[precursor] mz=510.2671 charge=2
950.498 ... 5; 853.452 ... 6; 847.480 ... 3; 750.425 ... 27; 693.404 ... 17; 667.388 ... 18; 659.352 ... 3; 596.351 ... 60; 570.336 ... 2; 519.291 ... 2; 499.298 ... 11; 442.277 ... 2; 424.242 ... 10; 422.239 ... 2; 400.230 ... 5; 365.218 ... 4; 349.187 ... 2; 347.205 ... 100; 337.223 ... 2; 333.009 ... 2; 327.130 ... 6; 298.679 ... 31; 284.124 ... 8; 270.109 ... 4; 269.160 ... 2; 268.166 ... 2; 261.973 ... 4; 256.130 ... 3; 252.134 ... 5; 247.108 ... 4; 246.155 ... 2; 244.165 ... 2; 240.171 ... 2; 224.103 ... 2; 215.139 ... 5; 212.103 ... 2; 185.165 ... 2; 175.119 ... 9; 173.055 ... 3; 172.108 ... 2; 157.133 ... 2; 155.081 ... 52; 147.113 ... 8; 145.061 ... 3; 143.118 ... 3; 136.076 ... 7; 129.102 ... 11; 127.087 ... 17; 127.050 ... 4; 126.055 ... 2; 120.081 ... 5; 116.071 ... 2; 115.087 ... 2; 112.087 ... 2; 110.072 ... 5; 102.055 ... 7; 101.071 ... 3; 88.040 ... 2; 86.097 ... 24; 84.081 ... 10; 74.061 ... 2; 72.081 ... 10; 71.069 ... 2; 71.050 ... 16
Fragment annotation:
y1 175.119
y4 442.277
y5 499.298
y6 596.351
y6(2+) 298.679
y7 693.404
y7(2+) 347.205
y8 750.425
y9 847.480
y9(2+) 424.242
b2 173.055
b3 270.109
b4 327.130
a2 145.061
int. PG-CO 127.087
int. PG 155.081
int. PGP 252.134
int. PGI 268.166
int. PGPP 349.187
int. PPGI 365.218
int. PGIPG 422.239
int. PGPPGI 519.291
immonium L/I 86.097
immonium D 88.040
immonium R-NH3 112.087
Call: GDPGPPGIPGR (very strong, 99%)
Mods: none; Mass error: +0.1 ppm; Protein: Collagen type III alpha 1 chain (COL3A1, A0A8C0MYN9); Species: Canis lupus; Precursor neutral mass: 1018.520 Da

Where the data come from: The sample analysed here came from Canis lupus familiaris. Peptides were produced with trypsin as the protease. Data were collected on Q Exactive Plus.